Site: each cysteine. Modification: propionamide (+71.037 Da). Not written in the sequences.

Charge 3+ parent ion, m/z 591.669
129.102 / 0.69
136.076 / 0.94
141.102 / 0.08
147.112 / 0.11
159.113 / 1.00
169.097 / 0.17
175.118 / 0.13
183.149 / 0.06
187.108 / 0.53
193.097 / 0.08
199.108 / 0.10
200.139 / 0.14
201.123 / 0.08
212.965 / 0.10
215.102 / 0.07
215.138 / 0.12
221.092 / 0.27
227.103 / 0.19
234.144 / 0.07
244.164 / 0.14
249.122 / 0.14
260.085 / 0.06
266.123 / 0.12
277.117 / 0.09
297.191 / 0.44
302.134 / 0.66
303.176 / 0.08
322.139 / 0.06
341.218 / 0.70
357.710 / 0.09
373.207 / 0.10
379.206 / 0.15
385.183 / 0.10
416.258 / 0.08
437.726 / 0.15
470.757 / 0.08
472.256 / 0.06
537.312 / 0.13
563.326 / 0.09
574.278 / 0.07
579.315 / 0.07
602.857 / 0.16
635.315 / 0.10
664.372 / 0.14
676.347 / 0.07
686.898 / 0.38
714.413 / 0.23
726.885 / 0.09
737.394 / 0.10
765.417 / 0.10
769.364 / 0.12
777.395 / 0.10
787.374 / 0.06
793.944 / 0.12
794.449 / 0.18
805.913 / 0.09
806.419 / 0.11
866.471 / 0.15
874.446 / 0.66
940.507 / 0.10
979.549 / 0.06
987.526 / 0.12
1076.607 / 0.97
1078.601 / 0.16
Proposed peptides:
1. SVDVPAKPITTTFLQR | 99%
Modified residues: none
Chemical formula: C80H133N21O24
Calculated mass: 1771.9832 Da
Intensity explained: 42%
From protein: Amine oxidase [flavin-containing] B (MAOB, P56560)
Order not shown by the fragments: S1-V2, P5-A6
Interpreted peaks: a(2) = 159.113, b(2)-18 = 169.097, y(1) = 175.118, b(2) = 187.108, internal-PAK = 297.191, b(3) = 302.134, y(2) = 303.176, y(3) = 416.258, y(4) = 563.326, y(10)(2+) = 602.857, y(5) = 664.372, y(12)(2+) = 686.898, y(6) = 765.417, y(14)(2+) = 793.944, b(8) = 794.449, y(7) = 866.471, y(8) = 979.549, y(9) = 1076.607

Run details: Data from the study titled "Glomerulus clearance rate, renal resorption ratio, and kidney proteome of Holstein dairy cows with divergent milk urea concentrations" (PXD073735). The material is from Bos taurus. Experimental condition: strain: German Holstein; material: kidney cortex and medulla; medium: total mixed ration, 15% crude protein. Enzyme: trypsin. The experiment used Q Exactive HF as its mass spectrometer.